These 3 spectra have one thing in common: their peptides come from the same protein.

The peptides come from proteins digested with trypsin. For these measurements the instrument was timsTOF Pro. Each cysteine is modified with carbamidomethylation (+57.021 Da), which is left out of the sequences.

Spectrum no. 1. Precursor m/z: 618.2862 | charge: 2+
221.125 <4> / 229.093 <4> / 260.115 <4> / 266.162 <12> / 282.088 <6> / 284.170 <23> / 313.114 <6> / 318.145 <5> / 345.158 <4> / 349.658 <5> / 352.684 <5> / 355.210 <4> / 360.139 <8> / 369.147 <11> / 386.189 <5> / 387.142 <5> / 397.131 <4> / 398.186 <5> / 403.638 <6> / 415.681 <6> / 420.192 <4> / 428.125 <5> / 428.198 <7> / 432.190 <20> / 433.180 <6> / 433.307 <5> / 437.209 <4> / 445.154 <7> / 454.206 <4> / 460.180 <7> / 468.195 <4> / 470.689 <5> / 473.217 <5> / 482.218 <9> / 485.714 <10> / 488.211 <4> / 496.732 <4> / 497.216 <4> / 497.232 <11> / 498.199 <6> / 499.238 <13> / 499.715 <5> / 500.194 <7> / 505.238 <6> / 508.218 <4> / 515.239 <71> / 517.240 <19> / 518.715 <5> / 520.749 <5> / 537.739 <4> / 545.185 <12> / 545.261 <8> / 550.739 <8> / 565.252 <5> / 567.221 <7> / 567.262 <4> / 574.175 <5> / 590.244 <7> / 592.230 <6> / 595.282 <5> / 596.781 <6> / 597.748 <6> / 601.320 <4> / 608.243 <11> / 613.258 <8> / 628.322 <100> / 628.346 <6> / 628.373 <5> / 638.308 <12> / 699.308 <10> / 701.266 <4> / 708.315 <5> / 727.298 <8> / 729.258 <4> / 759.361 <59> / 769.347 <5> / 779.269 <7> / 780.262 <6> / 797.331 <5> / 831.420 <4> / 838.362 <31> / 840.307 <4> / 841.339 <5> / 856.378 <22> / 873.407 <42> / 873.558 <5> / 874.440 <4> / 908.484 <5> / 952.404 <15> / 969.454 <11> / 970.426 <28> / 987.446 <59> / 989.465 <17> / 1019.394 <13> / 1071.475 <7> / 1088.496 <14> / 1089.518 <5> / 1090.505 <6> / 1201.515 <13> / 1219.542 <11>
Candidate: FTNNMICAHK - high
Explained peaks: [(628.322, "y5"), (515.239, "y4"), (987.446, "y8"), (759.361, "y6"), (873.407, "y7"), (970.426, "y8-NH3"), (284.170, "y2"), (856.378, "y7-NH3"), (952.404, "b8"), (1088.496, "y9"), (266.162, "y2-H2O"), (608.243, "b5"), (497.232, "y4-H2O"), (485.714, "y8-NH3++"), (482.218, "internal ICAH"), (460.180, "b4-NH3"), (1071.475, "y9-NH3"), (590.244, "b5-H2O"), (473.217, "internal NNMI"), (221.125, "a2"), (355.210, "y3"), (437.209, "y7++"), (345.158, "b3-H2O"), (229.093, "internal NN")]

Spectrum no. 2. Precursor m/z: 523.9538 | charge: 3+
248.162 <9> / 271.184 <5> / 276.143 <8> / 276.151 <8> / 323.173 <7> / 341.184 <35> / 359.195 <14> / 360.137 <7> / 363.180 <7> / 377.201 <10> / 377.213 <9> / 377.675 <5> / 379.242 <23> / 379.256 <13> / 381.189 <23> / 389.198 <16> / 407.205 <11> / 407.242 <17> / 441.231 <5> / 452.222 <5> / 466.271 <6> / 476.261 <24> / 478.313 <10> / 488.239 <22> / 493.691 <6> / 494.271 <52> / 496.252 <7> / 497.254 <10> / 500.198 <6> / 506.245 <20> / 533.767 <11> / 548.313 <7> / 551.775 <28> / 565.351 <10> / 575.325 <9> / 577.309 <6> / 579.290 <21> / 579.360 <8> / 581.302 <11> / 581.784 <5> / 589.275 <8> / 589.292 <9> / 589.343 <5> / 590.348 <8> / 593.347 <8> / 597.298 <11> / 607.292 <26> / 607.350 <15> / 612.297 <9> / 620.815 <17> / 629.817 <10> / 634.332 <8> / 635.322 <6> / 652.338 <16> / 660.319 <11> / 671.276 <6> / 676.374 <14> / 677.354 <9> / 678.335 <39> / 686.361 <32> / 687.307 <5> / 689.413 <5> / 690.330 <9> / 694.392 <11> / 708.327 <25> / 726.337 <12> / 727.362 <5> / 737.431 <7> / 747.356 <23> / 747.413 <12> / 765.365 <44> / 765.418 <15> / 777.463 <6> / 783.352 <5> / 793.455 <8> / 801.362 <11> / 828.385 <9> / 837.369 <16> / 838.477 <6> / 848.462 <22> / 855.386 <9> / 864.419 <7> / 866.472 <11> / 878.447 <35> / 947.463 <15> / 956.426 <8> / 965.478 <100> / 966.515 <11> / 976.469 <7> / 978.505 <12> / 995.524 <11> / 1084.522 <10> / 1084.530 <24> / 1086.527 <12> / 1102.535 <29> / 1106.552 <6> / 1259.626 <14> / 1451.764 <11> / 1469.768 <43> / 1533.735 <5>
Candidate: VVLGVHSLSATEETK - high
Explained peaks: [(965.478, "y9"), (765.365, "y7"), (678.335, "y6"), (878.447, "y8"), (686.361, "y13++"), (1102.535, "y10"), (551.775, "y10++"), (607.292, "y5"), (1084.530, "y10-H2O"), (747.356, "y7-H2O"), (381.189, "internal GVHS"), (488.239, "y4-H2O"), (506.245, "y4"), (407.242, "internal LGVH"), (620.815, "y12-H2O++"), (947.463, "y9-H2O"), (359.195, "y3-H2O"), (660.319, "y6-H2O"), (629.817, "y12++"), (377.201, "y3"), (248.162, "y2"), (677.354, "y13-H2O++"), (589.275, "y5-H2O"), (360.137, "internal TEE")]

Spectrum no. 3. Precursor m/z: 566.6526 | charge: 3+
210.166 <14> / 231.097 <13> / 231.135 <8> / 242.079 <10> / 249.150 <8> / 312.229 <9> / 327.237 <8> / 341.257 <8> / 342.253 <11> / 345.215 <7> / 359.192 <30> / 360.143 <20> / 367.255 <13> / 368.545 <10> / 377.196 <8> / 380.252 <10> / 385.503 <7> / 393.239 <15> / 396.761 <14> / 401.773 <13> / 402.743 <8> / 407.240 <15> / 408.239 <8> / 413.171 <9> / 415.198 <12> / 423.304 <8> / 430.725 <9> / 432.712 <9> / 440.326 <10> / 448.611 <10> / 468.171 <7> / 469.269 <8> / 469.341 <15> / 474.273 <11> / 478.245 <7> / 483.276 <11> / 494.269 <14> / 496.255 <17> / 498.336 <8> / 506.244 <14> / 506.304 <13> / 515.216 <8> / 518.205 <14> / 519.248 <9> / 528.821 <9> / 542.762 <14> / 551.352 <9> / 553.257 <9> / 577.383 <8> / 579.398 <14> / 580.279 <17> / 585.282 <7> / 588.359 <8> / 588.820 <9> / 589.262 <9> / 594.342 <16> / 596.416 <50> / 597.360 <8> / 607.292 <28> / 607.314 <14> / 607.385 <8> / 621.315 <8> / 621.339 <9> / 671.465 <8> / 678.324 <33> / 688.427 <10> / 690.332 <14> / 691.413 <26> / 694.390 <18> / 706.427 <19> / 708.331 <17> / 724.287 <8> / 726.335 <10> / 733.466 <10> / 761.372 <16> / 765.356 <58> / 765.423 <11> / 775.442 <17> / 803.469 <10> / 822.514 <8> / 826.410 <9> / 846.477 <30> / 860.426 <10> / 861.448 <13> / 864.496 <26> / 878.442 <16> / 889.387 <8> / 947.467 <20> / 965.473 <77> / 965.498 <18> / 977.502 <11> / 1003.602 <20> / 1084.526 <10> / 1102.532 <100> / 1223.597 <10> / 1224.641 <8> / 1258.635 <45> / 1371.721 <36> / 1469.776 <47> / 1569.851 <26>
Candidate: KVVLGVHSLSATEETK - high
Explained peaks: [(1102.532, "y10"), (965.473, "y9"), (765.356, "y7"), (596.416, "b6"), (1258.635, "y12"), (1371.721, "y13"), (678.324, "y6"), (359.192, "y3-H2O"), (607.292, "y5"), (1569.851, "y15"), (947.467, "y9-H2O"), (1003.602, "b10-NH3"), (878.442, "y8"), (407.240, "internal LGVH"), (506.244, "y4"), (542.762, "y10-H2O++"), (231.097, "internal TE"), (803.469, "b8-NH3"), (860.426, "y8-H2O"), (440.326, "b4"), (1084.526, "y10-H2O"), (733.466, "b7"), (430.725, "y8-H2O++"), (312.229, "internal VVL"), (621.315, "y12-NH3++"), (231.135, "y2-NH3"), (327.237, "b3"), (377.196, "y3"), (423.304, "b4-NH3")]

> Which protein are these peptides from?
trypsin (cfd, A0A8D0A004, Sander lucioperca).

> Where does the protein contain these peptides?
KVVLGVHSLSATEETK (79-94), VVLGVHSLSATEETK (80-94), FTNNMICAHK (192-201).

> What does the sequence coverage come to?
The sequence coverage is 26 of 277 residues, equal to 9%.